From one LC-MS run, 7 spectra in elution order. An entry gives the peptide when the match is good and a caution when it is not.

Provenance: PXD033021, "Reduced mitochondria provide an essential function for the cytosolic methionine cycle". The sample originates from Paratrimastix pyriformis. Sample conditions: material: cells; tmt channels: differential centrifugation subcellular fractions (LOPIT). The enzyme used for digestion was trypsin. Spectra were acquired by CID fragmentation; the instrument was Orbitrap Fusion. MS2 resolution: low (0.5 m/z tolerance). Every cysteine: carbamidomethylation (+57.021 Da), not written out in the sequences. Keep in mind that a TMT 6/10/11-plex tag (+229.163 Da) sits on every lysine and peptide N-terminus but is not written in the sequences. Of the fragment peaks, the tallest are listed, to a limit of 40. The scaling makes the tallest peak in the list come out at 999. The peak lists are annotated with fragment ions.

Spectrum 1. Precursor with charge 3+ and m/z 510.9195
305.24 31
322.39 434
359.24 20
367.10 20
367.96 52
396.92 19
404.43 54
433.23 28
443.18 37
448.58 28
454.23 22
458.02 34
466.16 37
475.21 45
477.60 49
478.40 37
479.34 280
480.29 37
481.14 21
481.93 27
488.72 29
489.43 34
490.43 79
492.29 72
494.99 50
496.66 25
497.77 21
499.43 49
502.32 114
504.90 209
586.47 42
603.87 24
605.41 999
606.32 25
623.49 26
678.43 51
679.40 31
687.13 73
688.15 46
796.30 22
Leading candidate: unknown

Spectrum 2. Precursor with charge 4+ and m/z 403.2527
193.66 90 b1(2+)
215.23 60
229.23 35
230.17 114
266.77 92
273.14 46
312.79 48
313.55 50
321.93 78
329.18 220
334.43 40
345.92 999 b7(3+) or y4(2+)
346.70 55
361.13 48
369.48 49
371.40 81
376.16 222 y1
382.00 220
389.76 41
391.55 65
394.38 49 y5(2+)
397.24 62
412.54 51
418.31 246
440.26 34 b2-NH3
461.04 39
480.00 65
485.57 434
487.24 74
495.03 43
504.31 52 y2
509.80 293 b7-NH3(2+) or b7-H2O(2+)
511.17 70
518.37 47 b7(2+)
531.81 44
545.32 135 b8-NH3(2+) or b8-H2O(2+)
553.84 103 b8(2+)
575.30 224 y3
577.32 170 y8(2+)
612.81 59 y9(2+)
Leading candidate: RAPLRPDAQK
Posterior probability: 90%
Could also be: nothing close

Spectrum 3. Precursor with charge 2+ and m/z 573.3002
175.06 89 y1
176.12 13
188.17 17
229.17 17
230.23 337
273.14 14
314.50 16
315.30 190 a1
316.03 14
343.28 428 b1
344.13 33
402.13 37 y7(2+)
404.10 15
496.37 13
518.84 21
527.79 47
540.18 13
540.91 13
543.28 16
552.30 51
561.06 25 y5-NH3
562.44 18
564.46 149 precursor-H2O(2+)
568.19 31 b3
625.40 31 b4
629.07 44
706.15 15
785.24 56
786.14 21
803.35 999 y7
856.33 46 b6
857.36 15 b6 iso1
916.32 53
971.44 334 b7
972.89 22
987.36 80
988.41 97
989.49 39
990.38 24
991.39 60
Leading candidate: LPQGCADR
Posterior probability: 98%
Could also be: nothing close

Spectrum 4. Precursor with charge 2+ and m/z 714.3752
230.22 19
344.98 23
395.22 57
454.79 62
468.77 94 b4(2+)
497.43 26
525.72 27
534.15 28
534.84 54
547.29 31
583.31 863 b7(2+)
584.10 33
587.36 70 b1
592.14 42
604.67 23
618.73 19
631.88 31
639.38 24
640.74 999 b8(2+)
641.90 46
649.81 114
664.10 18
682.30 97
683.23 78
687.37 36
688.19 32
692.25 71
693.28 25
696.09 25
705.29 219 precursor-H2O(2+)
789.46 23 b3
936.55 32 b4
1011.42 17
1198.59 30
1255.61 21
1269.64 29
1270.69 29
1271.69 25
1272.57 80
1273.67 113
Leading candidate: KTTFGGDDE
Posterior probability: 95%
Could also be: nothing close

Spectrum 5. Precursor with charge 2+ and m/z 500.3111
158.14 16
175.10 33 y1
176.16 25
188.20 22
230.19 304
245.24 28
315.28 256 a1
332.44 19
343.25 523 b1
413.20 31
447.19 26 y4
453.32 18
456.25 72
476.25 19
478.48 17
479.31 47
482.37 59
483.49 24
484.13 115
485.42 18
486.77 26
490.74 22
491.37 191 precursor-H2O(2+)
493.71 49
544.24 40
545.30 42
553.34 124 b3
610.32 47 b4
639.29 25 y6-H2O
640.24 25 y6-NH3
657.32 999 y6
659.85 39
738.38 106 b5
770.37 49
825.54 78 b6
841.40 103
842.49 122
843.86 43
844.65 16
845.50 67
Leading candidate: LPLGQSR
Posterior probability: 75%
Could also be: nothing close

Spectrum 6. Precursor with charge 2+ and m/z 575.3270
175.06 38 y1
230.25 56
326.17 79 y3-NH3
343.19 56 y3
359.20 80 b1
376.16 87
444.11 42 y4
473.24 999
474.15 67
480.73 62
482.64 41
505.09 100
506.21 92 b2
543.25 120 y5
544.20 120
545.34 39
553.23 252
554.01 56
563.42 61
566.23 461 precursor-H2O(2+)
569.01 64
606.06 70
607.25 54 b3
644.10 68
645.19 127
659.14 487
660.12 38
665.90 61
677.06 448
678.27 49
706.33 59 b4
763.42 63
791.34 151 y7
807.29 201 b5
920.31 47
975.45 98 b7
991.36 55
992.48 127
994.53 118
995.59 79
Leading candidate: EFTVTPAR
Posterior probability: 90%
Could also be: nothing close

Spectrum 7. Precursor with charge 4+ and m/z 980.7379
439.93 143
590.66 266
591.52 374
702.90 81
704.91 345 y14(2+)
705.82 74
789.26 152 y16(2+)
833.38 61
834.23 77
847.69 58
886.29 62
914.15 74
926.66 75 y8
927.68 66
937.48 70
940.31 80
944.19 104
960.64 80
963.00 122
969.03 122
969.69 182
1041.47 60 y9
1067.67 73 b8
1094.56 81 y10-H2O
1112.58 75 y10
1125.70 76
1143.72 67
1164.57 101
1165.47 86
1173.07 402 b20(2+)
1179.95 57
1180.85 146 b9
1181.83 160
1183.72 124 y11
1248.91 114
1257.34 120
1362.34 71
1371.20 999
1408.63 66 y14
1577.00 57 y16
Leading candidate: ILILTLGNIPAAESYCAENAPAPGAAADGDSDDVYR
Posterior probability: 60%
Could also be: nothing close